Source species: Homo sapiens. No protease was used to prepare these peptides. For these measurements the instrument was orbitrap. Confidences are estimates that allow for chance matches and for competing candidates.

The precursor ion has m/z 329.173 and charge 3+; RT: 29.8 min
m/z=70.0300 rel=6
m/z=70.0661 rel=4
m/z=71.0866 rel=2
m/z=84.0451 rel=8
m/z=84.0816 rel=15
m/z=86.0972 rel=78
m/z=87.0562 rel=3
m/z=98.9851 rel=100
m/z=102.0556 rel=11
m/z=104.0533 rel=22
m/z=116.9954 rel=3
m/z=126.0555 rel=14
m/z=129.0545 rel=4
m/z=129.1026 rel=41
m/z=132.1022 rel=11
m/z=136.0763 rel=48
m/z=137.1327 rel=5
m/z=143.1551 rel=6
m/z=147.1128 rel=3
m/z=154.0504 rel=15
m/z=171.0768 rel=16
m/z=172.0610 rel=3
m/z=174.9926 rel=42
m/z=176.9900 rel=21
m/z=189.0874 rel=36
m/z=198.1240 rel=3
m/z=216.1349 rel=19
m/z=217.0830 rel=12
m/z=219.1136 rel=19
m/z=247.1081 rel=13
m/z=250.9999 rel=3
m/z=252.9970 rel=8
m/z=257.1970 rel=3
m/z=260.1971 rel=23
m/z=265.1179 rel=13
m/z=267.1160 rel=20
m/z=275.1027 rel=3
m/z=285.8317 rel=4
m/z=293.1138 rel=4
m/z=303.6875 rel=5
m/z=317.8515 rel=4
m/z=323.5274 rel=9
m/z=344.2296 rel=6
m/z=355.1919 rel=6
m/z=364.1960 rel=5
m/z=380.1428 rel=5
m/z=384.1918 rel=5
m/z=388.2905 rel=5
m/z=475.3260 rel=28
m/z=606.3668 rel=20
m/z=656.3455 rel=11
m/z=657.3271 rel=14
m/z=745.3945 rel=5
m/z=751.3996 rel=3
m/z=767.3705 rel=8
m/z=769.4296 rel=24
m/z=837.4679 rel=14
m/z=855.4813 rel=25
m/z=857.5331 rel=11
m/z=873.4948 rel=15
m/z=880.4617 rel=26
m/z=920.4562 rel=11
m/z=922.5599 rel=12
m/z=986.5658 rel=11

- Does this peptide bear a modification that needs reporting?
  No modifications to list.

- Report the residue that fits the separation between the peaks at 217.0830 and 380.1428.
  The gap comes to 163.0598. The residue that fits is tyrosine (Y), residue mass 163.0633.

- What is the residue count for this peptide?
  Peptide length = 8 residues.

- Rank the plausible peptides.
  SEYMSKKI
Assignment confidence: 99%

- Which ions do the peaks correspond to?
  132.1022: y(1)
260.1971: y(2)
388.2905: y(3)
475.3260: y(4)
606.3668: y(5)
303.6875: y(5)^2
769.4296: y(6)
217.0830: b(2)
380.1428: b(3)
880.4617: y(7)-H2O
189.0874: a(2)
344.2296: int(SKK)
84.0451: immonium E-H2O
84.0816: immonium K-NH3
86.0972: immonium L/I
102.0556: immonium E
104.0533: immonium M
136.0763: immonium Y

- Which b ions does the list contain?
  b2 and b3.